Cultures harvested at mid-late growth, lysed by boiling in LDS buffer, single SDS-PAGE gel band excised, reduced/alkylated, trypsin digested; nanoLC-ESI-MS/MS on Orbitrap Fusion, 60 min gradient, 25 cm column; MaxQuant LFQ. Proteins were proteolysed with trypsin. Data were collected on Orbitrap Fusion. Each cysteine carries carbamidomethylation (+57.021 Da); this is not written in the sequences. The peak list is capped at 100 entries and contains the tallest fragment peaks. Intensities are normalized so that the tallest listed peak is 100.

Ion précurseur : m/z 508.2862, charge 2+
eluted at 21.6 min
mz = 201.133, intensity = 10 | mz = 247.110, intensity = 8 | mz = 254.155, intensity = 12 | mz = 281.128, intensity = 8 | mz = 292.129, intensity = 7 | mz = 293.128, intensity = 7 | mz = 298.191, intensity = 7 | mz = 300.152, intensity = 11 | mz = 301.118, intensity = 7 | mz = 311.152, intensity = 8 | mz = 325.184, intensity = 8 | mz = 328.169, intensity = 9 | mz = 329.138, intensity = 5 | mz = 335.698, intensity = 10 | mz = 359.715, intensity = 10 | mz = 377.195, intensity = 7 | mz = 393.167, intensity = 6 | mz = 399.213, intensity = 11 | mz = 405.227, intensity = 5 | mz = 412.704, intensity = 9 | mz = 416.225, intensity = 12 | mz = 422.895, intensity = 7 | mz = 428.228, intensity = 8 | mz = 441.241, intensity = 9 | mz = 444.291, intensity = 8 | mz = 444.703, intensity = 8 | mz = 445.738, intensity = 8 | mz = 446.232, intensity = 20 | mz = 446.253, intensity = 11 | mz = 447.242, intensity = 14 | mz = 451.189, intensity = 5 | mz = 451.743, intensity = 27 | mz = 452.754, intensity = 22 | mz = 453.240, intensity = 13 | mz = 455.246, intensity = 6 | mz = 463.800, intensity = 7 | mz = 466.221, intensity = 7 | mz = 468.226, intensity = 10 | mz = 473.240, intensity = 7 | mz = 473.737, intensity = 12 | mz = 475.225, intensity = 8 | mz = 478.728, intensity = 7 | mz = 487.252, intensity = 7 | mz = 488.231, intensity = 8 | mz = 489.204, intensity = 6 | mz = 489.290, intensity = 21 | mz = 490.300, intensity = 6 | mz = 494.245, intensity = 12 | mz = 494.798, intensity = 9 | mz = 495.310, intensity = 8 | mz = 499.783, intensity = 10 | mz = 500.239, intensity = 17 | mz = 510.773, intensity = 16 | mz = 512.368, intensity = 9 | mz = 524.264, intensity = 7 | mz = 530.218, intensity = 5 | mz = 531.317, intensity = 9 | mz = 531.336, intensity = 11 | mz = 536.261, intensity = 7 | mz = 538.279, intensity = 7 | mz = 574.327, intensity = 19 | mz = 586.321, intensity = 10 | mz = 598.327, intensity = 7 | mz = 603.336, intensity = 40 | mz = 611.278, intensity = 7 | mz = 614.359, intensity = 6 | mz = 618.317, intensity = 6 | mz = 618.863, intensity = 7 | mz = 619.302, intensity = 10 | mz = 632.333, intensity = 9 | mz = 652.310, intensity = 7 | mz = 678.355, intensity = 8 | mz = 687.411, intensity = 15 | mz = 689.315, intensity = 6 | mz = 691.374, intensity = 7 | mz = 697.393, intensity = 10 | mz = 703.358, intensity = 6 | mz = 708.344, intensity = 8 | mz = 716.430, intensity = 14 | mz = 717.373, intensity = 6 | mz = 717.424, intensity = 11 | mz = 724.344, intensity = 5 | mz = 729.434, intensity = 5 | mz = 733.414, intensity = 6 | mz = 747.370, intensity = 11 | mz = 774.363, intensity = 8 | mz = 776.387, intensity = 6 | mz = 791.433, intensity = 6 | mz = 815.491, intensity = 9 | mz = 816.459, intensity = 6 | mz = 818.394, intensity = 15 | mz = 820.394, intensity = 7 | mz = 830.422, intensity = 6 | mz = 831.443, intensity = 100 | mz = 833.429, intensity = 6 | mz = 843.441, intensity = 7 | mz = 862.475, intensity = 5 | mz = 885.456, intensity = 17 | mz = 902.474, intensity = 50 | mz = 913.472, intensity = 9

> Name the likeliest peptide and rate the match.
LADLNWKR (90%)

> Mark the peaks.
489.29 -> y3+, 603.34 -> y4+, 831.44 -> y6+, 416.23 -> y6++, 902.47 -> y7+, 451.74 -> y7++, 300.15 -> b3+, 885.46 -> y7-NH3+

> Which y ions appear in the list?
y3, y4, y6 and y7.

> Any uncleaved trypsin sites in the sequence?
No cut occurred after K7, so the count is 1.

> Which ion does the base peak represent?
m/z 831.443 corresponds to y6+, i.e. the last 6 residues (DLNWKR), charge 1+.

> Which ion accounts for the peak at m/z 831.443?
m/z 831.443 = y6+; the last 6 residues (DLNWKR), charge 1+.